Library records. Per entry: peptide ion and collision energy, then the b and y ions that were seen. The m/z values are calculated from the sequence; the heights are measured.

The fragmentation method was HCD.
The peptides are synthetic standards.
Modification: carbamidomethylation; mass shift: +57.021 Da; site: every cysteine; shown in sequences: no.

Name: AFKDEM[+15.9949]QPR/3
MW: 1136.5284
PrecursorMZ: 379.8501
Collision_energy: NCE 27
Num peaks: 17
136.589 30 y2^2+
175.119 257 y1
219.113 116 b2
272.172 681 y2
274.136 18 y4^2+
296.142 21 b5^2+
369.660 27 b6^2+
400.230 239 y3
460.219 999 y7^2+
462.235 57 b4
533.753 796 y8^2+
547.266 96 y4
591.277 111 b5
676.308 110 y5
738.313 47 b6
791.335 557 y6
919.430 45 y7

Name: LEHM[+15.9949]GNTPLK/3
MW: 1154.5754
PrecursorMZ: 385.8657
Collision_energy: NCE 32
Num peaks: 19
147.113 937 y1
179.128 135 y3^2+
229.652 40 y4^2+
243.134 72 b2
260.197 430 y2
349.650 45 b6^2+
357.250 999 y3
380.193 290 b3
400.174 49 b7^2+
457.232 147 y8^2+
458.297 155 y4
521.753 53 y9^2+
527.228 42 b4
572.340 45 y5
584.250 76 b5
629.362 239 y6
698.293 143 b6
776.397 154 y7
799.340 64 b7

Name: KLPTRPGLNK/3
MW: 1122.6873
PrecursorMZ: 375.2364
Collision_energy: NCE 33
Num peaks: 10
147.113 379 y1
242.186 79 b2
261.156 185 y2
393.235 115 y7^2+
441.761 999 y8^2+
498.303 81 y9^2+
528.314 199 y5
684.415 92 y6
785.463 351 y7
882.516 201 y8

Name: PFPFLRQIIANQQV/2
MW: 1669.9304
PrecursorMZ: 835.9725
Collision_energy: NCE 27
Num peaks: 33
118.086 18 y1
245.128 835 b2
246.145 470 y2
342.181 40 b3
374.203 227 y3
488.246 225 y4
489.250 75 b4
500.292 63 b8^2+
556.834 73 b9^2+
559.283 290 y5
591.851 122 y10^2+
592.353 92 b10^2+
602.334 69 b5
649.374 149 b11^2+
665.385 19 y11^2+
672.367 226 y6
713.404 516 b12^2+
713.912 993 y12^2+
758.435 124 b6
777.433 580 b13^2+
785.452 28 y7
787.446 84 y13^2+
886.493 89 b7
913.510 21 y8
999.577 518 b8
1069.611 155 y9
1112.661 999 b9
1182.695 134 y10
1183.699 610 b10
1297.742 384 b11
1329.764 58 y11
1425.800 344 b12
1426.817 828 y12

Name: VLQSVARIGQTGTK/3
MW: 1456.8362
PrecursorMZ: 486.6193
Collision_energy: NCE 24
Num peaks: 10
147.113 10 y1
213.160 125 b2
341.218 29 b3
430.751 6 y8^2+
466.270 44 y9^2+
515.804 38 y10^2+
559.320 292 y11^2+
591.310 8 y6
623.349 999 y12^2+
679.891 240 y13^2+

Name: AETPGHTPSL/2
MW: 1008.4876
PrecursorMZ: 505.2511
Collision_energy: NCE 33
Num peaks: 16
110.071 69 H immonium
132.102 138 y1
201.087 999 b2
219.134 87 y2
302.135 157 b3
316.187 237 y3
354.687 266 y7^2+
405.211 92 y8^2+
417.234 97 y4
469.733 8 y9^2+
554.293 56 y5
611.315 62 y6
694.315 23 b7
708.367 563 y7
809.415 234 y8
878.400 18 b9

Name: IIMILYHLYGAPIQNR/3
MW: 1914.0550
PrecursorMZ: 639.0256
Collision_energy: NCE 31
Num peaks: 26
175.119 20 y1
227.175 543 b2
289.162 18 y2
314.182 122 y5^2+
358.216 249 b3
417.220 82 y3
471.300 42 b4
499.299 15 b8^2+
530.305 52 y4
584.384 12 b5
584.815 311 y10^2+
627.357 483 y5
666.346 149 y11^2+
698.394 90 y6
722.888 187 y12^2+
755.416 486 y7
779.430 226 y13^2+
844.951 999 y14^2+
884.506 59 b7
901.493 182 y15^2+
918.479 732 y8
997.590 20 b8
1031.563 429 y9
1168.622 204 y10
1288.712 15 b11
1331.686 62 y11

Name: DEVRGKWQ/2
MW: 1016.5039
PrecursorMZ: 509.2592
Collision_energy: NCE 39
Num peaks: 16
147.076 999 y1
245.077 301 b2
333.156 94 y2
343.185 9 b6^2+
344.145 31 b3
387.224 136 y6^2+
436.225 202 b7^2+
451.746 62 y7^2+
461.251 12 y3
500.246 197 b4
518.272 32 y4
557.268 70 b5
674.373 72 y5
685.363 729 b6
773.442 120 y6
871.442 161 b7

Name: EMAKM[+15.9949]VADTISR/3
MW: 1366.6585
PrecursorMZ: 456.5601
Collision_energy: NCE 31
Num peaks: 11
175.119 214 y1
262.151 262 y2
375.235 263 y3
476.283 496 y4
518.776 26 y9^2+
554.295 86 y10^2+
591.310 999 y5
607.258 26 b5
662.347 244 y6
761.415 60 y7
908.451 79 y8

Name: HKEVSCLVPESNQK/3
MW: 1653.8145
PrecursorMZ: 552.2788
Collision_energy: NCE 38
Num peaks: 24
147.113 42 y1
195.111 6 y3^2+
247.640 6 b4^2+
266.161 98 b2
275.171 69 y2
291.156 17 b5^2+
351.674 306 y6^2+
371.171 112 b6^2+
389.214 76 y3
395.204 62 b3
401.209 4 y7^2+
427.713 63 b7^2+
476.246 350 y4
477.247 78 b8^2+
494.272 91 b4
581.304 51 b5
605.289 154 y5
695.338 4 y12^2+
702.342 999 y6
741.335 130 b6
801.410 60 y7
854.419 139 b7
914.494 5 y8
953.487 17 b8